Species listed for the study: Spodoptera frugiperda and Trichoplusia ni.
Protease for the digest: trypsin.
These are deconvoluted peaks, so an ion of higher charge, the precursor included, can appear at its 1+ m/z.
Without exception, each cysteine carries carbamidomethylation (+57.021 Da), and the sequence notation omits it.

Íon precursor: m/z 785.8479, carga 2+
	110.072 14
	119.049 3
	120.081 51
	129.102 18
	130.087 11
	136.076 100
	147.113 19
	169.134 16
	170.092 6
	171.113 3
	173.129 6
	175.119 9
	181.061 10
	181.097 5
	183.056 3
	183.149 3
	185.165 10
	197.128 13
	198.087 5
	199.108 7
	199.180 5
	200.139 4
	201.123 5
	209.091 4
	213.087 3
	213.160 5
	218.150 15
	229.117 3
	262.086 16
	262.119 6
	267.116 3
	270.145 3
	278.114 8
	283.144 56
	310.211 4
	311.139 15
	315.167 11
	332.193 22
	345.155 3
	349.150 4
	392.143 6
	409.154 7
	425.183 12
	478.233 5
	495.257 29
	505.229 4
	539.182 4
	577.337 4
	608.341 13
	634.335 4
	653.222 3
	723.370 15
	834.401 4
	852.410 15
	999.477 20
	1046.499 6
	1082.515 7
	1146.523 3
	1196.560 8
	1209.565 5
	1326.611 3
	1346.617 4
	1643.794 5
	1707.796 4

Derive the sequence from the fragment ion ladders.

Converting the precursor at m/z 785.8479 (2+) to neutral mass gives 1569.681 Da.

y ions, from the C-terminus, starting at water plus a proton (19.018):
y1 147.113: +128.095 = K
y2 218.150: +71.037 = A
y3 332.193: +114.043 = N
y4 495.257: +163.064 = Y
y5 608.341: +113.084 = L/I
y6 723.370: +115.029 = D
y7 852.410: +129.040 = E
y8 999.477: +147.067 = F
y9 1146.523: +147.046 = M(+15.99)
Subtract the last y ion from the whole peptide (MH+): 424.17 = an unassigned stretch

The b ladder begins at 1.007 (a proton) and is read from the N-terminus:
b2 311.139: +310.132 = a gap that fits F + Y (order open)
b3 425.183: +114.044 = N

Sequence with mass gaps: [310.132 Da]NM[+15.9949]FEDLYNAK. Read L as L or I.

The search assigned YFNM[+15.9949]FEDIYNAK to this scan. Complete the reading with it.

310.132: YF, 310.132 by calculation
Calculated mass 1569.681 Da; observed 1569.681 Da.

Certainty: 99%
Peak annotations:
120.081,imm F
129.102,y1-H2O
130.087,y1-NH3
136.076,imm Y
147.113,y1
200.139,y2-H2O
201.123,y2-NH3
218.150,y2
229.117,DI internal
262.086,NM[+15.9949] internal
262.119,FN internal
278.114,YN internal
283.144,a2
311.139,b2
315.167,y3-NH3
332.193,y3
349.150,YNA internal
392.143,FED internal
409.154,FNM[+15.9949] internal
425.183,b3
478.233,y4-NH3
495.257,y4
505.229,FEDI internal
539.182,M[+15.9949]FED internal
608.341,y5
723.370,y6
834.401,y7-H2O
852.410,y7
999.477,y8
1082.515,y9-CH4SO
1146.523,y9
1196.560,y10-CH4SO